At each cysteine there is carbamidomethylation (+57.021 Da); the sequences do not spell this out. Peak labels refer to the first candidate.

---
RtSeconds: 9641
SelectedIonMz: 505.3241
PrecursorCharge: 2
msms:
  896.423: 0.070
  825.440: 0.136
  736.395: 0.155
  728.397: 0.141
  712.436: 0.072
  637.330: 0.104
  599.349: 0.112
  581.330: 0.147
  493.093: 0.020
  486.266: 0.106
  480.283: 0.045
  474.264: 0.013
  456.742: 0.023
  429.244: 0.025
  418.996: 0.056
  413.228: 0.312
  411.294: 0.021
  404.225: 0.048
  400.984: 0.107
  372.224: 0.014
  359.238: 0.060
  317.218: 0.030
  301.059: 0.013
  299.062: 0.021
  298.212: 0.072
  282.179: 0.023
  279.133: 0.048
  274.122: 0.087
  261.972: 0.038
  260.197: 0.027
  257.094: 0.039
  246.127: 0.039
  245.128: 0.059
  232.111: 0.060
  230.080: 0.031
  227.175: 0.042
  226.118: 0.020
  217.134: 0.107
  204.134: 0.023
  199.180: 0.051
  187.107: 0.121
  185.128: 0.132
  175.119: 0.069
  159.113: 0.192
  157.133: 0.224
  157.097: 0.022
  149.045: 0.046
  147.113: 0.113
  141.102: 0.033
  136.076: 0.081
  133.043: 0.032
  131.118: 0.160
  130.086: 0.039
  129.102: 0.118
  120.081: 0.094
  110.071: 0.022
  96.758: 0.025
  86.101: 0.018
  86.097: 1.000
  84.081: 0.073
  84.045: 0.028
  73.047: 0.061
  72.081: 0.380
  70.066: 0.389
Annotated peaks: {"147.11": "y1 +K", "372.22": "y3 +PQ", "429.24": "y4 +G", "486.27": "y5 +G", "599.35": "y6 +I", "712.44": "y7 +L", "185.13": "b2 +AI", "298.21": "b3 +I", "411.29": "b4 +L", "129.10": "y1-H2O", "130.09": "y1-NH3", "157.13": "a2", "70.07": "P immonium", "84.05": "Q-NH3 immonium", "84.08": "K-NH3 immonium", "86.10": "L/I immonium"}
Ranked matches: {"AIILIGGPQK": "99%"}
Modifications: none | Chemical formula: C47H84N12O12 | Mass error: +0.5 ppm | Backbone bonds with an ion: 7 of 9 | From protein: Uncharacterized protein (TRIADDRAFT_22620, B3RS02) | Position in protein: 5-14 | Observed mass: 1008.634 Da
Likely also present: ICVYDALR, 2+, precursor 505.26. Ions: y1 175.12, b2 274.12, y3 359.24, y4 474.26, y5 637.33, y6 736.40, y7 896.42

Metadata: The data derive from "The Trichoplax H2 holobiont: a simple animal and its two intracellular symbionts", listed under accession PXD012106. The sample material stems from Trichoplax sp. H2. Proteins were cut into peptides with trypsin. Acquisition: HCD on Q Exactive.